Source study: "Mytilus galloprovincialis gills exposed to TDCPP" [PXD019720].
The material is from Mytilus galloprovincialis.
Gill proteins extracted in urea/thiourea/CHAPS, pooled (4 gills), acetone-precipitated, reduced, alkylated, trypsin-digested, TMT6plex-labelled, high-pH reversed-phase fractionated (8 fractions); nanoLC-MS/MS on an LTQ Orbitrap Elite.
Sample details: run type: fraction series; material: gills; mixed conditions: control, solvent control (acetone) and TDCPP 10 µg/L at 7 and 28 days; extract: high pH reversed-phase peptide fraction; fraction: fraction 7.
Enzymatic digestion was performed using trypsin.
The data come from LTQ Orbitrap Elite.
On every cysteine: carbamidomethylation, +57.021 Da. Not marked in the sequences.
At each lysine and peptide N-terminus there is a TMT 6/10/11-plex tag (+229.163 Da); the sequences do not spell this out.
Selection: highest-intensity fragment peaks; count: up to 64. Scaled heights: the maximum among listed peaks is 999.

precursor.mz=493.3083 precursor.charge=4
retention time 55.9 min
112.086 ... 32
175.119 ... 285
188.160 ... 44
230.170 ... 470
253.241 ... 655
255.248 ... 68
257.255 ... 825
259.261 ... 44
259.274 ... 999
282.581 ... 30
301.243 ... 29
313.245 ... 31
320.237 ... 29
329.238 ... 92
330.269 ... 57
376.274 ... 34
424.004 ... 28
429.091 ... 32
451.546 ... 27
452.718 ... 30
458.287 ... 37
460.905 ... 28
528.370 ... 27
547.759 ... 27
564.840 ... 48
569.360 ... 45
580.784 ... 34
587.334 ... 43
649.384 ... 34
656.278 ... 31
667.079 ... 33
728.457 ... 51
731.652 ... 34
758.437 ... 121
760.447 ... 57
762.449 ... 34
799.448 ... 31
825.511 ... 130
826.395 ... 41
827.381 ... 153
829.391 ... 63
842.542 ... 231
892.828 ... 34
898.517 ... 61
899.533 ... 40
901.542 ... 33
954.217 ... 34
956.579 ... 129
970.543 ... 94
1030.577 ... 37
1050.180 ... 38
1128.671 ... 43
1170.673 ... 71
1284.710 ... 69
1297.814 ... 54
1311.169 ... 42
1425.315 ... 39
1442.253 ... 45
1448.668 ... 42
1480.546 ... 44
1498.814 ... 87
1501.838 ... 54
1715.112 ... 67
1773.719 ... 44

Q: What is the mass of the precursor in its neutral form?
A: First m/z − 1.00728, then × 4: 1969.204 Da.

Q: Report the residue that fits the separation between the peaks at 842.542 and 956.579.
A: Observed difference: 114.037. Matching residue: asparagine (N). Residue mass: 114.043.

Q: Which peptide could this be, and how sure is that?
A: VKNDVNPNKVR (confidence 0.99)

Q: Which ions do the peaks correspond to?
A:
| m/z | ion |
|---|---|
| 230.170 | tag ion |
| 175.119 | y1 |
| 842.542 | y5 |
| 825.511 | y5-NH3 |
| 956.579 | y6 |
| 329.238 | b1 |
| 1170.673 | y8 |
| 1284.710 | y9 |
| 728.457 | y4-NH3 |
| 564.840 | b6++ |
| 1128.671 | b6 |
| 458.287 | b4++ |
| 112.086 | imm. R-NH3 |
| 301.243 | a1 |

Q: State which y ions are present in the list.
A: y1, y5, y6, y8 and y9.

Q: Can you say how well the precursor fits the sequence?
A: With a calculated m/z of 493.3083, the error comes to 0.0 ppm.